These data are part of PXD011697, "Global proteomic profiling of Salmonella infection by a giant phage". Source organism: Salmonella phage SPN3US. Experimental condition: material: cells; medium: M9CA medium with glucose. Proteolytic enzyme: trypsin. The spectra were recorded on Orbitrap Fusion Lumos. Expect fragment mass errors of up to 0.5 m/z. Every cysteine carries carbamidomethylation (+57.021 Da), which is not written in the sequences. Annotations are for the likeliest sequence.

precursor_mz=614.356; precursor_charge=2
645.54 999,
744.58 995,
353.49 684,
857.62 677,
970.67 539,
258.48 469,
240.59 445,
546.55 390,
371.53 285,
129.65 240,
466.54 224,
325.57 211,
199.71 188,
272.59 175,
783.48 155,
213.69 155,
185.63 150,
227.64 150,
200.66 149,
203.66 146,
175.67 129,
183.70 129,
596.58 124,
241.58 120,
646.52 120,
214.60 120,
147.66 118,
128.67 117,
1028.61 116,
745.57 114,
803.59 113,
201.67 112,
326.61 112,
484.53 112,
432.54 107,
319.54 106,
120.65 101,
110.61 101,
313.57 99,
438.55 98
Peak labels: 319.54 = y3+; 432.54 = y4+; 546.55 = y5+; 645.54 = y6+; 744.58 = y7+; 857.62 = y8+; 970.67 = y9+; 258.48 = b2+; 371.53 = b3+; 484.53 = b4+; 353.49 = b3-H2O+; 466.54 = b4-H2O+; 646.52 = y6+ isotope; 745.57 = y7+ isotope
Putative peptide: EQLLVVNLSGR, probability 0.99
Formula: C53H94N16O17
Bond coverage: 7 of 10
Residues the ladder does not order: E1-Q2, S9-R11